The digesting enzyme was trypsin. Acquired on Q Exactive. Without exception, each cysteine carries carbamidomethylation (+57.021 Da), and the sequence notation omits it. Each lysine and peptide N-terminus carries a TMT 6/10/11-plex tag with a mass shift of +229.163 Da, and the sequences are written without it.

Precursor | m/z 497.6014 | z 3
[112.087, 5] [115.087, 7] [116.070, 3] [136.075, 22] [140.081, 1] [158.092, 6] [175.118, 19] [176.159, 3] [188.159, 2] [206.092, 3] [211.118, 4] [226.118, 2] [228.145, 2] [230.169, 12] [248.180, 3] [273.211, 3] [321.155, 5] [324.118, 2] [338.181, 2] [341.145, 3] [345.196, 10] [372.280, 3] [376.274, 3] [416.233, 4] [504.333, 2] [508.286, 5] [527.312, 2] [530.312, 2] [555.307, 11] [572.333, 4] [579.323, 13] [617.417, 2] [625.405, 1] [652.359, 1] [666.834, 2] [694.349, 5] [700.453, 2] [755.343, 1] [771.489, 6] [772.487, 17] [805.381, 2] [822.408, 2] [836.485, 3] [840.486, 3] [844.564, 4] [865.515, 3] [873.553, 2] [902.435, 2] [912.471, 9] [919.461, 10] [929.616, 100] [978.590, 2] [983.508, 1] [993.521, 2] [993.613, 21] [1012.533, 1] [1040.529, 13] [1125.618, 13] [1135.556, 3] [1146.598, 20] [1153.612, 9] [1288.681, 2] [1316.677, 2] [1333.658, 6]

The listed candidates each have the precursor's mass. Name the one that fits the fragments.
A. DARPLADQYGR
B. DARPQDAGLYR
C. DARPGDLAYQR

B
Count the b and y ions that match: 8 for A, 16 for B and 8 for C.

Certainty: high
Assigned peaks: 112.087 (R-NH3 immonium), 136.075 (Y immonium), 158.092 (y1-NH3), 175.118 (y1), 226.118 (PQ internal), 228.145 (AR internal), 230.169 (intact tag), 321.155 (y2-NH3), 338.181 (y2), 341.145 (PQD internal), 345.196 (b1), 416.233 (b2), 508.286 (y4), 555.307 (b3-NH3), 572.333 (b3), 579.323 (y5), 652.359 (b4-NH3), 694.349 (y6), 805.381 (y7-NH3), 822.408 (y7), 902.435 (y8-NH3), 912.471 (b6), 919.461 (y8), 983.508 (b7), 1012.533 (a8), 1040.529 (b8), 1125.618 (a9), 1146.598 (y10), 1153.612 (b9), 1288.681 (a10), 1316.677 (b10)